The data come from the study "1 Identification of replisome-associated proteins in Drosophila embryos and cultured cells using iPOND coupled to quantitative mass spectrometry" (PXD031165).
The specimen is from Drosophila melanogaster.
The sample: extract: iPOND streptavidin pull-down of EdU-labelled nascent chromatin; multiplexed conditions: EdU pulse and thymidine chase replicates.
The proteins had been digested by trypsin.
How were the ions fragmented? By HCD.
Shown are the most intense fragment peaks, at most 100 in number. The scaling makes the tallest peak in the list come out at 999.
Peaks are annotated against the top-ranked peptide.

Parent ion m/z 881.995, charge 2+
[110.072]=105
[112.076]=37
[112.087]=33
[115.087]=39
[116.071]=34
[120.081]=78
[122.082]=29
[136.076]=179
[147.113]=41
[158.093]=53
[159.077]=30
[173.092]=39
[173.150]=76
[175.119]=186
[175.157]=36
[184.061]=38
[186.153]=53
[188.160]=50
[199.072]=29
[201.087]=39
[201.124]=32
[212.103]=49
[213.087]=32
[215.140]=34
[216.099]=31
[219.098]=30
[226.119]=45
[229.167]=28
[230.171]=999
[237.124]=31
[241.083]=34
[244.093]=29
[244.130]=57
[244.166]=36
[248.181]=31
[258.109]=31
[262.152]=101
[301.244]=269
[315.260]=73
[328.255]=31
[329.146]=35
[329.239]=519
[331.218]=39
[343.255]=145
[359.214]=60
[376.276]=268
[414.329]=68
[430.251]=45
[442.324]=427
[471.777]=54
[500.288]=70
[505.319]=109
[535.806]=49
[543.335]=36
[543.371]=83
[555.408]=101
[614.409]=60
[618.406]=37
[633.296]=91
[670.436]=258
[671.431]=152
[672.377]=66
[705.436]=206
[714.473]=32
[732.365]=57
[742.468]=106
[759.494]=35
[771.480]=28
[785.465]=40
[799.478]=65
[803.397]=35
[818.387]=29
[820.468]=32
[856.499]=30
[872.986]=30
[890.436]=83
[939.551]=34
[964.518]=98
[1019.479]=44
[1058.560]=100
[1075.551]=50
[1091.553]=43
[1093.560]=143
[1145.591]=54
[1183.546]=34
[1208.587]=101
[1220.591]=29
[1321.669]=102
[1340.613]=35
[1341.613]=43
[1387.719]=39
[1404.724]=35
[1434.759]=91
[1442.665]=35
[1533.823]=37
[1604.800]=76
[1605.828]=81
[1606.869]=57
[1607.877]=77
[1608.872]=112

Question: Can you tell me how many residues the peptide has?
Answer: 12 residues.

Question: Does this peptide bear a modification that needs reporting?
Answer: Yes (a TMT 6/10/11-plex tag on the N-terminus and a TMT 6/10/11-plex tag on K12).

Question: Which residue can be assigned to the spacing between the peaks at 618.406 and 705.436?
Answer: For a gap of 87.030, the match is serine (S), with residue mass 87.032.

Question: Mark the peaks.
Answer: 230.171 is tag ion, 329.239 is b1, 442.324 is b2, 301.244 is a1, 376.276 is y1, 670.436 is b4, 705.436 is y4, 1093.560 is y8, 505.319 is y2, 1321.669 is y10, 1208.587 is y9, 555.408 is b3, 1058.560 is b8, 964.518 is y7, 1434.759 is y11, 414.329 is a2, 799.478 is b5, 1145.591 is b9, 1075.551 is y8-H2O, 1387.719 is b11, 618.406 is y3, 820.468 is y5, 872.986 is prec-H2O 2+, 856.499 is b6, 771.480 is a5

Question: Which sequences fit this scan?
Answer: (+229.16)-VIIDEGSDSLEK(+229.16)
Probability correct: 0.99
Alternatives: none

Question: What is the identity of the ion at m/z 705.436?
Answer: m/z 705.436, ion y4, the last 4 residues (SLEK), charge 1+.

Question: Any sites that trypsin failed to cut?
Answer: Missed cleavages: none.